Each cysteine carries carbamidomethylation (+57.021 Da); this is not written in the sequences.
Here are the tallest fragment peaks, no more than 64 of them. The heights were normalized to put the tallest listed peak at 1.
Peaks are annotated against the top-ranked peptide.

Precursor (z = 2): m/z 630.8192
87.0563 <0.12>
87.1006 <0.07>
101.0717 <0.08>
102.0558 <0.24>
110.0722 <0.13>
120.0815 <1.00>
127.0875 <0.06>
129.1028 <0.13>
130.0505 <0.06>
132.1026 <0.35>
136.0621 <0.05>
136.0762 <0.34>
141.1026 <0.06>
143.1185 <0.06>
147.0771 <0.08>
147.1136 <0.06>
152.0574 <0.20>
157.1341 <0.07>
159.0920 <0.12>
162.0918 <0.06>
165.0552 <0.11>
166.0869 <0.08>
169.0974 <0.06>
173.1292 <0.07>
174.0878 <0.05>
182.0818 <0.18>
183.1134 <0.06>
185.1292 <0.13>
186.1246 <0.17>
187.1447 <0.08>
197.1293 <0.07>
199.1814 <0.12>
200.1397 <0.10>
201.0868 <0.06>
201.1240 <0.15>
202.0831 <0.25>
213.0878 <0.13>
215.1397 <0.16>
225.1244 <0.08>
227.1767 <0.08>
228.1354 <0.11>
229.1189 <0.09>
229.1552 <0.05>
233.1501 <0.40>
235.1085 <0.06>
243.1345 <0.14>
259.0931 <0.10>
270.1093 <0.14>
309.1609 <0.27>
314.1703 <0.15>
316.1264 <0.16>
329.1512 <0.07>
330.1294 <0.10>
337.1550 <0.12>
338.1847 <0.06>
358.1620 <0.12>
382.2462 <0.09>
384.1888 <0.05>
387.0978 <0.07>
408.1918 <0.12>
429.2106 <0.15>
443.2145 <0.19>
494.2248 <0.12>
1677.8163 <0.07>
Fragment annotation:
87.06 a1
102.06 immonium E
132.10 y1
174.09 a2
202.08 b2
215.14 y2-18
233.15 y2
316.13 b3
429.21 b4
Top hit: NSNILEDLETL
Assignment confidence: 99%
Could also be: -
Mods: none | Chemical formula: C53H89N13O22 | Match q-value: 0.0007 | Taxon: Mus musculus | Neutral mass: 1259.624 Da | Order not shown by the fragments: N1-S2, L5-E9

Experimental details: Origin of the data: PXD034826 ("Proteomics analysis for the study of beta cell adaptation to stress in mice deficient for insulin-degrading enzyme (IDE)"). Origin (species): Mus musculus. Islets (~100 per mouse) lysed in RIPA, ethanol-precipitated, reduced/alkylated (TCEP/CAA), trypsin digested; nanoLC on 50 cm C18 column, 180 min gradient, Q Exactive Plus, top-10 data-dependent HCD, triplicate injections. Recorded for this sample: strain: NOD; material: pancreatic islets. Cleaved with trypsin. Peaks come from MaxQuant's processed lists, in which most multiply charged fragments are given as 1+.